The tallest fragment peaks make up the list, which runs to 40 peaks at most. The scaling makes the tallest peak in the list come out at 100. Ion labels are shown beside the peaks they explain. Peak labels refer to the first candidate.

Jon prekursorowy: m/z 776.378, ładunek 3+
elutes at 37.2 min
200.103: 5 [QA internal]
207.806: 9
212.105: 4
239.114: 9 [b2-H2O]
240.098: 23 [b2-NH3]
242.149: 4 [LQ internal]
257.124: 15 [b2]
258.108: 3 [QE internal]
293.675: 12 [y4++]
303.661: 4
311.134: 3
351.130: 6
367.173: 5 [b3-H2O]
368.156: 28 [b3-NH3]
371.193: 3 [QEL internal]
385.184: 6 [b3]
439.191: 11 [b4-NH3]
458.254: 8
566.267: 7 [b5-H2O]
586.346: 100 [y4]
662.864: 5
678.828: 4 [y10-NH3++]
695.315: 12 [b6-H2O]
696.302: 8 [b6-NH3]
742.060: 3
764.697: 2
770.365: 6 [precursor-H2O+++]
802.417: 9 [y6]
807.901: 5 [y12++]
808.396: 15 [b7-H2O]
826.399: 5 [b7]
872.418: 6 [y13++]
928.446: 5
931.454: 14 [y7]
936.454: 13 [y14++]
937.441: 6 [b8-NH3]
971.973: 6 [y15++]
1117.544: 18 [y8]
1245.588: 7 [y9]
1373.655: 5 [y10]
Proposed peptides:
- QQQAQELQQQWETDPRWK (0.99)
Formula: C101H151N31O33
Monoisotopic mass: 2326.1091 Da
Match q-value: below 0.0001

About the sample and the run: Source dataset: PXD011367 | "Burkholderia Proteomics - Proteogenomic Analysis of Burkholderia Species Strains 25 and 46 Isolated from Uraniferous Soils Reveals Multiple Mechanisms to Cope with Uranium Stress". The sample was taken from Burkholderia sp. H5.7(2011). Sample conditions: strain: SRS-46; genome: SAMN08567954; material: cells; treatment: uranyl nitrate; dose: 1000 µM uranium; time: 1 day; medium: 4 M medium with 0.04% yeast extract. The digestion used trypsin. Data acquired on Q Exactive.